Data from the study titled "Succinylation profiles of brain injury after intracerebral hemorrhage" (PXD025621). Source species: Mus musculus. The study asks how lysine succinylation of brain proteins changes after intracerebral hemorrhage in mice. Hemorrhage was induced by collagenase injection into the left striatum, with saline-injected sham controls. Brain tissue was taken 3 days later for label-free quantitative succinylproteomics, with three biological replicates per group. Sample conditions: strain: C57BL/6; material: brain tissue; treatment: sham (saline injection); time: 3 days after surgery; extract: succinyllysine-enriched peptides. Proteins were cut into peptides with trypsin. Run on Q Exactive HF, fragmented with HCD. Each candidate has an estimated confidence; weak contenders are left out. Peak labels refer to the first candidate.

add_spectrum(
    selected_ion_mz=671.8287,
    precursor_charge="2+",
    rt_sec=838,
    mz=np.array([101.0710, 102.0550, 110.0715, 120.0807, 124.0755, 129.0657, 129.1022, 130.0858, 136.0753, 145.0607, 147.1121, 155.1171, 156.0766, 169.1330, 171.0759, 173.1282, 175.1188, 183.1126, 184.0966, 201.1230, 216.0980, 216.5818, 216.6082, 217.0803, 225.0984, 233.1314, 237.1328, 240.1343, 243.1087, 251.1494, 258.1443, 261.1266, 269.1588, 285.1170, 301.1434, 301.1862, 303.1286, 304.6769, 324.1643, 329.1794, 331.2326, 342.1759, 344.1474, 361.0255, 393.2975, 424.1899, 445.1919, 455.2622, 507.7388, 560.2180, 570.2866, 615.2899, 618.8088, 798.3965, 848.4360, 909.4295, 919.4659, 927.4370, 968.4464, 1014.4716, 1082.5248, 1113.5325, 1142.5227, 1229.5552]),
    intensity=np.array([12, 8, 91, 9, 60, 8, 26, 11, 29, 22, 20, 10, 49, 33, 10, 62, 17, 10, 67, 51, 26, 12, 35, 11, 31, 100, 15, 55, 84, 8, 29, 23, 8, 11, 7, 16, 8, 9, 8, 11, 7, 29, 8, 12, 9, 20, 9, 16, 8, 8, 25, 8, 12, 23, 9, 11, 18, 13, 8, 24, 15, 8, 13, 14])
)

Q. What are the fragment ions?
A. 129.1022 is y1-H2O; 130.0858 is y1-NH3; 136.0753 is imm. Y; 147.1121 is y1; 233.1314 is a2; 261.1266 is b2; 329.1794 is y5-NH3^2+; 331.2326 is y3; 424.1899 is b3; 848.4360 is y7; 919.4659 is y8; 1082.5248 is y9

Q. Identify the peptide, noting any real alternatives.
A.
#1 M(+15.99)IYASSK(+100.02)DAIK (prob. 98%)

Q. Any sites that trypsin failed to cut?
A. Missed sites: 0.